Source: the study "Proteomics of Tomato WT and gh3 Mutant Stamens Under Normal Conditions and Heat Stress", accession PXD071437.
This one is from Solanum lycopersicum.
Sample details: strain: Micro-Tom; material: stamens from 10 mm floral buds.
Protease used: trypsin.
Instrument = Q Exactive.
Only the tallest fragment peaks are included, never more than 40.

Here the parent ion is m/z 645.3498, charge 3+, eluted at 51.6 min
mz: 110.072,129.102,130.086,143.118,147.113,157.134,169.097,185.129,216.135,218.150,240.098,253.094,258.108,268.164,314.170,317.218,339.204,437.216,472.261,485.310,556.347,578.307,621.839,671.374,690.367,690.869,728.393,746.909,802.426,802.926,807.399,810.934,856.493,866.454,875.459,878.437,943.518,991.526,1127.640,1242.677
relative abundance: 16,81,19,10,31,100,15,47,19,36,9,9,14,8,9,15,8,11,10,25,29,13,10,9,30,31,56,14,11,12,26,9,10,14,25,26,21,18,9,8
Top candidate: ALEQLHDAISKGDAPAVAK
Match probability: 99%
Calculated mass: 1933.0269 Da | Error: +0.4 ppm | Matched intensity: 97% | Protein: Superoxide dismutase (LOC101256386, A0A3Q7GSL2) | Residues: 67-85 | Species: Solanum lycopersicum | Stretches of unproven order: A1-L2, P15-A16
Annotation: y1 = 147.113; y2 = 218.150; y3 = 317.218; y5 = 485.310; y6 = 556.347; y7 = 671.374; y8 = 728.393; y9 = 856.493; y10 = 943.518; y10^2 = 472.261; y12 = 1127.640; y13 = 1242.677; y13^2 = 621.839; y14^2 = 690.367; y15^2 = 746.909; y16^2 = 810.934; y17^2 = 875.459; b2 = 185.129; b3 = 314.170; b7 = 807.399; b8 = 878.437; b9 = 991.526; y1-18 = 129.102; y1-17 = 130.086; y16-17^2 = 802.426; y17-18^2 = 866.454; a2 = 157.134; int. AP = 169.097; int. SK = 216.135; int. EQ-18 = 240.098; int. HD = 253.094; int. EQ = 258.108; int. PAV = 268.164; int. APAV = 339.204; int. LHDA = 437.216; imm. H = 110.072; y14^2+i = 690.869; y16-17^2+i = 802.926